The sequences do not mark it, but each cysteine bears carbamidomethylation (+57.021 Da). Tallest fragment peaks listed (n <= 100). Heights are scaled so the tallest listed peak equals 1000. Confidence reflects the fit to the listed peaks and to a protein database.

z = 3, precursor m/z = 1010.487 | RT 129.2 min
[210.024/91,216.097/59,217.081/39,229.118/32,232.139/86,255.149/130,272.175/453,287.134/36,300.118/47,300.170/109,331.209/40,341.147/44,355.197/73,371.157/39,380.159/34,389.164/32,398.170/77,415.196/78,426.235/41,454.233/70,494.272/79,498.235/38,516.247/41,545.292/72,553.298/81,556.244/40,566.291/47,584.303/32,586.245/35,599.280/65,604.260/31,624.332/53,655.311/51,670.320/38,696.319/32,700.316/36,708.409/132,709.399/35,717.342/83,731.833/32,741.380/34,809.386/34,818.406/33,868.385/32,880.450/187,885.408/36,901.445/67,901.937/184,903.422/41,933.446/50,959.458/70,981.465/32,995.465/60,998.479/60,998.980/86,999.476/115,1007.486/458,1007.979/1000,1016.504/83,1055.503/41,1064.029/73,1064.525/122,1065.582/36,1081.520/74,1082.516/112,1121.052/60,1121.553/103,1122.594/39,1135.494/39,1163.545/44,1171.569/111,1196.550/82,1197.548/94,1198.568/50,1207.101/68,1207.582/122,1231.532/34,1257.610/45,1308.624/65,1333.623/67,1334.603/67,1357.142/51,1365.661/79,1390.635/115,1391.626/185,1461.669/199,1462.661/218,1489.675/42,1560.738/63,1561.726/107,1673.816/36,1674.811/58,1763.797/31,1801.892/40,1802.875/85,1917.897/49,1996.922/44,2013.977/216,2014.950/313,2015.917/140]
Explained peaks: y2 +GR (232.139), y3 +V (331.209), y4 +Y (494.272), y6 +TI (708.409), y8 +GD (880.450), y10 +SN (1081.520), y11 +D (1196.550), y12 +H (1333.623), y13 +G (1390.635), y14 +A (1461.669), y15 +V (1560.738), y16 +L (1673.816), y18 +GA (1801.892), y18++ (901.445), y20 +PD (2013.977), y20++ (1007.486), y21++ +I (1064.029), y22++ +N (1121.052), y23++ +T (1171.569), y24++ +A (1207.101), y25++ +T (1257.610), y27++ +DT (1365.661), b2 +WI (300.170), b3 +D (415.196), b4 +T (516.247), b8 (903.422), b9 +I (1016.504), y20-NH3 (1996.922), y20-NH3++ (998.980), y21-NH3++ (1055.503), y24-NH3++ (1198.568), y27-NH3++ (1357.142), b4-H2O (498.235), b5-H2O (599.280), b6-H2O (670.320), b8-H2O (885.408), b9-H2O (998.479), b9-NH3 (999.476), a2 (272.175), int TN (216.097), int DT (217.081), int ID (229.118), int ATN (287.134), int PDGA (341.147), int DTTA (389.164), int TNIP (426.235), int PDGAL (454.233), int PDGALV (553.298), y21++ isotope (1064.525), y22++ isotope (1121.553), y11 isotope (1197.548), y14 isotope (1462.661), y16 isotope (1674.811)
Match: WIDTTATNIPDGALVAGHDSNGDTIYVGR
Assignment confidence: near certain
Could also be: none close
PTMs: none
Calculated monoisotopic mass: 3028.4526 Da
Explained intensity: 54%
Bonds covered: 21 of 28
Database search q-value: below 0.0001
From protein: LP03183p (CG32633-RA, D9PTS0)
Location: 152-180
Species: Drosophila melanogaster
Observed mass: 3028.439 Da

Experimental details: Origin (species): Drosophila melanogaster. The sample: material: whole larvae lysate; extract: anti-Myc immunoprecipitation. The digesting enzyme was trypsin. These spectra were measured on Q Exactive.